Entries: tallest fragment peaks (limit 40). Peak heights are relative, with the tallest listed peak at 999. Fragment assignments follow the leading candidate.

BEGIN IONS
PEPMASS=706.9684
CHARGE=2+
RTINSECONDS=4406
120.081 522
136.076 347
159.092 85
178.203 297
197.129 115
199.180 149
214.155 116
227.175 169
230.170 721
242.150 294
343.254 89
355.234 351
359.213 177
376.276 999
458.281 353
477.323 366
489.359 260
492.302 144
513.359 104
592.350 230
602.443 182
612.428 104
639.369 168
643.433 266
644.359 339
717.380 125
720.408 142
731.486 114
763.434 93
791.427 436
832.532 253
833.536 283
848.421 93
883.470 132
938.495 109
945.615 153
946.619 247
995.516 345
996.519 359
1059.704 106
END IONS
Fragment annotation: 199.18 -> a2; 227.18 -> b2; 230.17 -> tag ion; 355.23 -> b3; 376.28 -> y1; 489.36 -> y2; 602.44 -> y3; 731.49 -> y4; 832.53 -> y5; 945.62 -> y6
ID: ILQIITELIK(tmt), probability 99%
Precursor mass error: +0.4 ppm
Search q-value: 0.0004
Protein match: ATP-dependent RNA helicase DHX29 (Dhx29, Q6PGC1)
Protein positions: 1352-1361
Neutral mass: 1411.922 Da
Residues the ladder does not order: none

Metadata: Origin (species): Mus musculus. Cleaved with trypsin. Which instrument and fragmentation? Orbitrap Fusion Lumos and HCD.